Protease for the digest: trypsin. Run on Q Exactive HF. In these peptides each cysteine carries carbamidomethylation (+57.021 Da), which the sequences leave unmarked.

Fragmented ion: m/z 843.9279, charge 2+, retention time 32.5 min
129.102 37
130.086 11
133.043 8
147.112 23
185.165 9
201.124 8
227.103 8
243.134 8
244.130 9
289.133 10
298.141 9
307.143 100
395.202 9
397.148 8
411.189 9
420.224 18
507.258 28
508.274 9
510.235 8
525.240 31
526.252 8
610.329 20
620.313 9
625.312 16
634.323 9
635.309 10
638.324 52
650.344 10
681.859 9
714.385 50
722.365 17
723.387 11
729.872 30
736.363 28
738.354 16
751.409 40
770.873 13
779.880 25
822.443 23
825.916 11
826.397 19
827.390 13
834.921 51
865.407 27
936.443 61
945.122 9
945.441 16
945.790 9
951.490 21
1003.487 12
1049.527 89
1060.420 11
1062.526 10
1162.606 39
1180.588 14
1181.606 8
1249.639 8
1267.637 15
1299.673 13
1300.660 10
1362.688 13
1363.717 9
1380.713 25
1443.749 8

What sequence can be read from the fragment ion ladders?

Neutral precursor mass: 1685.841 Da, from m/z 843.9279 at charge 2+.

With water plus a proton (19.018) as the starting point, the y ladder from the C-terminus reads:
y1 147.112: +128.094 = K
y2 307.143: +160.031 = C(+57.02)
y3 420.224: +113.081 = L/I
y4 507.258: +87.034 = S
y5 635.309: +128.051 = Q
y6 736.363: +101.054 = T
y7 865.407: +129.044 = E
y8 936.443: +71.036 = A
y9 1049.527: +113.084 = L/I
y10 1162.606: +113.079 = L/I
y11 1299.673: +137.067 = H
The gap from the last y ion to the whole peptide (MH+) is 387.18, which corresponds to unidentified residues

We read the b series from the N-terminus, starting from a proton (1.007):
b2 244.130: +243.123 = possibly D + K, or R + S
b ion 525.240: +281.110 = unidentified residues
b ion 638.324: +113.084 = L/I
b ion 751.409: +113.085 = L/I
b ion 822.443: +71.034 = A
b ion 951.490: +129.047 = E
b ion 1180.588: +229.098 = possibly Q + T
b ion 1267.637: +87.049 = S
b ion 1380.713: +113.076 = L/I
From the last b ion to the whole peptide (MH+ - H2O): 288.12 = possibly C(+57.02) + K

Between the cleavages of b 244.130 and y 1299.673, by the precursor mass: 144.05 = possibly G + S

Combined: [243.123][144.05]HLLAETQSLCK. These steps give only the mass of each gap. L is written for L/I.

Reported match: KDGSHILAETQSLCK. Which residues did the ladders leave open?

Gap 243.123 -> KD (243.122)
Gap 144.05 -> GS (144.053)
Calculated mass 1685.841 Da; observed 1685.841 Da.

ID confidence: secure
Fragment annotation:
y2	307.143
y9	1049.527
y8	936.443
b6	638.324
precursor-H2O²⁺	834.921
b7	751.409
y10	1162.606
y1-H2O	129.102
b5	525.240
y4	507.258
y6	736.363
y7	865.407
y14²⁺	779.880
b13	1380.713
y1	147.112
b8	822.443
b9	951.490
a6	610.329
y3	420.224
y13²⁺	722.365
b12-H2O²⁺	625.312
b12	1267.637
b11	1180.588
b13-H2O	1362.688
y11	1299.673
b14²⁺	770.873
y1-NH3	130.086
y5	635.309
y2-H2O	289.133
y11²⁺	650.344
GSHI internal	395.202
b12²⁺	634.323
b2	244.130
b6-H2O	620.313
b13-H2O²⁺	681.859
SL internal	201.124
Imm-C(cam)	133.043
DGSH internal	397.148
b2-NH3	227.103